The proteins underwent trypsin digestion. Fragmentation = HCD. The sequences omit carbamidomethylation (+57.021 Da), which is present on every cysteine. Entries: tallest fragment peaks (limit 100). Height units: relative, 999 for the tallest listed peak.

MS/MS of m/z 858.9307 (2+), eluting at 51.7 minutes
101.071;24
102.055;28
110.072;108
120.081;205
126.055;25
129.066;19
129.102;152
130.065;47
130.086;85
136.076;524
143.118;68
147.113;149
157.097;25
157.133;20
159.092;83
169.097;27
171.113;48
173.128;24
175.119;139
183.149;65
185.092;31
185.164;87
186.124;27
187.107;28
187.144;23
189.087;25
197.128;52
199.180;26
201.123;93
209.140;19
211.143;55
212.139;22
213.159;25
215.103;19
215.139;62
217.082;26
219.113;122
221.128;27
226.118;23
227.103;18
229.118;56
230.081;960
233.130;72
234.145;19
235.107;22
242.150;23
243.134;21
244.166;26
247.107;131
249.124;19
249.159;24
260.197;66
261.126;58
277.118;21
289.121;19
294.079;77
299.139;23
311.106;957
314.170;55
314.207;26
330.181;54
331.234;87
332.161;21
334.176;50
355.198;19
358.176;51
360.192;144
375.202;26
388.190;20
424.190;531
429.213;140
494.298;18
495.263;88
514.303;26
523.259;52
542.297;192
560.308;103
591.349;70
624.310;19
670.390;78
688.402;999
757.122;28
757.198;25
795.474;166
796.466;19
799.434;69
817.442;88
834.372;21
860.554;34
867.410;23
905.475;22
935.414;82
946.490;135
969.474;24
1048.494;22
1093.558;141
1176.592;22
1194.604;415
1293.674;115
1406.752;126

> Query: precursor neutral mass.
1715.847 Da, which is the difference m/z − 1.00728 multiplied by 2.

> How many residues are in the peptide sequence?
Number of residues: 14.

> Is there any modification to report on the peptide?
Yes, the peptide bears oxidation on M2.

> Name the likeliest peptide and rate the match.
YM(ox)LVTFEEPPYAIK
Chance of being right: 99%

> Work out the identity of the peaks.
imm E (102.055) | imm F (120.081) | y1-18 (129.102) | y1-17 (130.086) | imm Y (136.076) | y1 (147.113) | int(VT-28) (173.128) | int(LV-28) (185.164) | int(VT) (201.123) | int(LV) (213.159) | int(TF-28) (221.128) | int(EP) (227.103) | int(M(ox)L-28) (233.130) | int(YA) (235.107) | b2-64 (247.107) | int(TF) (249.124) | y2 (260.197) | int(M(ox)L) (261.126) | int(FE) (277.118) | b2 (311.106) | y3-17 (314.207) | y3 (331.234) | int(PYA) (332.161) | int(PPY) (358.176) | b3-64 (360.192) | b3 (424.190) | int(PPYA) (429.213) | y4 (494.298) | a4 (495.263) | b4 (523.259) | int(PPYAI) (542.297) | b5-64 (560.308) | y5 (591.349) | b5 (624.310) | y6 (688.402) | y7-18 (799.434) | y7 (817.442) | y8 (946.490) | y9 (1093.558) | y10-18 (1176.592) | y10 (1194.604) | y11 (1293.674) | y12 (1406.752)

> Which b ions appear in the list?
b2, b3, b4 and b5.